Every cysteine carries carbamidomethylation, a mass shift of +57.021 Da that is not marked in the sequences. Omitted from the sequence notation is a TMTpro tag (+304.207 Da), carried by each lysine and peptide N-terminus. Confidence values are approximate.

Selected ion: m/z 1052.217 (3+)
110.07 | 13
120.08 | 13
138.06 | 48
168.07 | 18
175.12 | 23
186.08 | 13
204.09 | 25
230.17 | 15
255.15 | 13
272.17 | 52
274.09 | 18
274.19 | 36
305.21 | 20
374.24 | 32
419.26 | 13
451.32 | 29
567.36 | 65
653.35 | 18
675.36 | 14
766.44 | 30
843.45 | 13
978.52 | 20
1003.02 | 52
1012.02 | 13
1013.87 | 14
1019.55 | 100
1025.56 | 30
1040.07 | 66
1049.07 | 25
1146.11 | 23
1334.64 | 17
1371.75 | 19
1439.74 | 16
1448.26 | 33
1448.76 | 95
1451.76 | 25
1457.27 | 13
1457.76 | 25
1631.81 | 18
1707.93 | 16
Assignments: y1 175.12, y2 272.17, y5 567.36, b1 419.26, b3 653.35, b4 766.44, b6 978.52, b10 2+ 675.36, b14 2+ 843.45, y2-NH3 255.15, y12-H3PO4 1371.75, y16-H3PO4 1707.93, y20-H3PO4 2+ 1040.07, y22-H3PO4 2+ 1146.11, b22-NH3 2+ 1334.64, precursor-H3PO4 3+ 1019.55, F immonium 120.08, intact tag 305.21
Peptide call: NFSLPDSGARPPAAPPLQNWS[Phospho]PVVPR
How sure: 0.90
Other possibilities: none
Modifications: phosphorylation on S21
Formula: C134[13C]7H218N37[15N]2O41P
Matched intensity: 47%
Backbone bonds with an ion: 9 of 25
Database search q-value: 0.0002
Protein's organism: Homo sapiens
Measured neutral mass: 3153.629 Da

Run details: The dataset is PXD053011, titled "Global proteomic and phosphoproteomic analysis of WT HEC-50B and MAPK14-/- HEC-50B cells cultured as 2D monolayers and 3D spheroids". The sample comes from Homo sapiens. Experimental condition: strain: HEC-50B; material: cells; time: 12 days culture; extract: phosphopeptides (Fe-NTA enrichment); mixed conditions: wild type and MAPK14 knockout, 2D monolayer and 3D spheroid; fraction: 4. Enzyme used for proteolysis: trypsin. The peptide ions were fragmented by HCD; the mass spectrometer was Orbitrap Exploris 480.